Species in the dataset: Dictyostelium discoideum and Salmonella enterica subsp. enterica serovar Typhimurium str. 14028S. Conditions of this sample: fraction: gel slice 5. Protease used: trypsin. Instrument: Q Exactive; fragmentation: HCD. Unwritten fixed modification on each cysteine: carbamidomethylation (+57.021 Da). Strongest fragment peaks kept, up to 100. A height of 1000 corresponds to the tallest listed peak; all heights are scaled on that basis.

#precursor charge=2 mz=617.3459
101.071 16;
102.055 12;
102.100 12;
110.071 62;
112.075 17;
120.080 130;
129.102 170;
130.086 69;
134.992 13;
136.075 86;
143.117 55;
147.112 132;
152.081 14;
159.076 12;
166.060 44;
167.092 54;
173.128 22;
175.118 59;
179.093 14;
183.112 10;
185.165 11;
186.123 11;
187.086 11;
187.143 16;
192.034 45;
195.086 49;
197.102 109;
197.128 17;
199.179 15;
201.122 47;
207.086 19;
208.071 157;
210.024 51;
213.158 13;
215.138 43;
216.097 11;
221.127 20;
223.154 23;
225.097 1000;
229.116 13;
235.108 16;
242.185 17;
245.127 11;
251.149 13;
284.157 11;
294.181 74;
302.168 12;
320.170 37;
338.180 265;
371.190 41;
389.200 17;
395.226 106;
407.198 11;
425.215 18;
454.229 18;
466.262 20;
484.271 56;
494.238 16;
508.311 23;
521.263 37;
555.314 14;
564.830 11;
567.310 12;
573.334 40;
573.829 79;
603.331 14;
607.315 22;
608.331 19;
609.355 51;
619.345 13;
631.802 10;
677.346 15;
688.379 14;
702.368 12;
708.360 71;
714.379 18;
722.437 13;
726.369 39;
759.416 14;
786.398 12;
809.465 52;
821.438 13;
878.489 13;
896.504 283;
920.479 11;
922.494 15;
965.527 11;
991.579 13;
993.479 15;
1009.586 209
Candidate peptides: {"SHISSITITFK": "99%"}
Molecular formula: C56H92N14O17; Mass error: +0.6 ppm; Explained intensity: 73%; Bond coverage: 10 of 10; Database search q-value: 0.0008; Organism: Dictyostelium discoideum
Fragment matches:
m/z 147.11: y1
m/z 294.18: y2
m/z 395.23: y3
m/z 508.31: y4
m/z 609.36: y5
m/z 722.44: y6
m/z 809.47: y7
m/z 896.50: y8
m/z 1009.59: y9
m/z 573.83: y10++
m/z 225.10: b2
m/z 338.18: b3
m/z 425.22: b4
m/z 726.37: b7
m/z 129.10: y1-H2O
m/z 130.09: y1-NH3
m/z 878.49: y8-H2O
m/z 991.58: y9-H2O
m/z 564.83: y10-H2O++
m/z 207.09: b2-H2O
m/z 320.17: b3-H2O
m/z 407.20: b4-H2O
m/z 494.24: b5-H2O
m/z 607.32: b6-H2O
m/z 708.36: b7-H2O
m/z 821.44: b8-H2O
m/z 922.49: b9-H2O
m/z 197.10: a2
m/z 608.33: precursor-H2O++
m/z 173.13: int. IS-CO
m/z 183.11: int. IS-H2O
m/z 187.14: int. IT-CO
m/z 197.13: int. IT-H2O
m/z 201.12: int. IS
m/z 215.14: int. IT
m/z 223.15: int. HI-CO
m/z 251.15: int. HI
m/z 284.16: int. SIT-H2O
m/z 302.17: int. SIT
m/z 389.20: int. SSIT
m/z 110.07: imm. H
m/z 120.08: imm. F